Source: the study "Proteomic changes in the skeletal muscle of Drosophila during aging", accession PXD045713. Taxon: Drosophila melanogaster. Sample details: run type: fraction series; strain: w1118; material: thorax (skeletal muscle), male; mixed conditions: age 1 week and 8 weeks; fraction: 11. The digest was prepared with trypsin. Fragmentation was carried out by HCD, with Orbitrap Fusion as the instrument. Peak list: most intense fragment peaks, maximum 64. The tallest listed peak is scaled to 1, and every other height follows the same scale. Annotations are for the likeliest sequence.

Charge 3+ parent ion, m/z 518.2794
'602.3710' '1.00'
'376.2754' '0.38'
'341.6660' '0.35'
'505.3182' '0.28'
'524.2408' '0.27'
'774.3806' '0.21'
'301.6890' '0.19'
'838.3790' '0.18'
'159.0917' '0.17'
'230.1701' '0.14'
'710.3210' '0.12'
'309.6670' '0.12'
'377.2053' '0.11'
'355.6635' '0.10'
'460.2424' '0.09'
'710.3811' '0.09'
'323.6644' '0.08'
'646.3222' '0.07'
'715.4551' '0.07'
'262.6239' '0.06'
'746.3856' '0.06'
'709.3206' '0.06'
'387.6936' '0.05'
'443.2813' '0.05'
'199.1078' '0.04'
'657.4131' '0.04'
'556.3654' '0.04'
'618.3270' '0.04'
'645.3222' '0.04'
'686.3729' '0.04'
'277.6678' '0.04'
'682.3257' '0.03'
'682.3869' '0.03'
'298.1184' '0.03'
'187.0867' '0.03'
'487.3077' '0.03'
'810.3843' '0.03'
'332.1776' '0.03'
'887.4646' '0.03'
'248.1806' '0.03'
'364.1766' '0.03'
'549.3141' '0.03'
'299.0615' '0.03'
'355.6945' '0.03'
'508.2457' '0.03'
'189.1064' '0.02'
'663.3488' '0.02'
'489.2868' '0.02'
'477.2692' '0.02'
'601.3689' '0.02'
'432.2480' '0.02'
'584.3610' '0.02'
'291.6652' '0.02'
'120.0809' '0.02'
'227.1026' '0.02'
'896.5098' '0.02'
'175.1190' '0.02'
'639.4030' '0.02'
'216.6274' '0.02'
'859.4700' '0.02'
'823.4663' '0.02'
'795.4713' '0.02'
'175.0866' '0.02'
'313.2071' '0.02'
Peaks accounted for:
ion	m/z
y1 +K[+229.1629]	376.2754
y2 +E	505.3182
y3 +P	602.3710
y3++	301.6890
y4 +I	715.4551
b1 +[+229.1629]-M[+15.9949]	377.2053
b2 +M[+15.9949]	524.2408
b3 +W	710.3210
b4 +Q	838.3790
y2-H2O	487.3077
y3-H2O	584.3610
b2-CH4SO	460.2424
b3-CH4SO	646.3222
b4-CH4SO	774.3806
b5-CH4SO	887.4646
a3	682.3257
a4	810.3843
int. PE-CO	199.1078
int. PE	227.1026
imm W	159.0917
tag ion	230.1701
ID: [+229.1629]-M[+15.9949]M[+15.9949]WQIPEK[+229.1629]
Posterior probability: 99%
Modifications: a TMT 6/10/11-plex tag on the N-terminus, oxidation on M1, oxidation on M2 and a TMT 6/10/11-plex tag on K8
Monoisotopic mass: 1551.8195 Da
Precursor error: -2.0 ppm
Bond coverage: 7 of 7
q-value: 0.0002
Measured neutral mass: 1551.816 Da
Stretches of unproven order: none